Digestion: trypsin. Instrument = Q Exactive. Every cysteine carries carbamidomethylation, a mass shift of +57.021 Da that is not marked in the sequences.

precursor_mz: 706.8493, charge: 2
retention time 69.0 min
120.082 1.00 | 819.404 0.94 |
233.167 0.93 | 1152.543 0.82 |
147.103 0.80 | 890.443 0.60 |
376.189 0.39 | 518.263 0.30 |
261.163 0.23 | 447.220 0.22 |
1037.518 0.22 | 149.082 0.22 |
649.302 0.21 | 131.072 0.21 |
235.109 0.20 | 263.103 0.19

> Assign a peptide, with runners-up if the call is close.
LFDFAGLMANGEK, probability 0.99

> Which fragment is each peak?
ion	m/z
imm. F	120.082
a2+	233.167
int. FD-CO	235.109
b2+	261.163
int. FD	263.103
b3+	376.189
y4+	447.220
y5+	518.263
y6+	649.302
y8+	819.404
y9+	890.443
y10+	1037.518
y11+	1152.543

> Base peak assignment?
The signal at m/z 120.082 corresponds to imm. F, namely the immonium ion of phenylalanine.

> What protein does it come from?
tRNA-cytidine(32) 2-sulfurtransferase (ttcA, Q57DS4), residues 274 to 286.

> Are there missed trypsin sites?
Count: 0.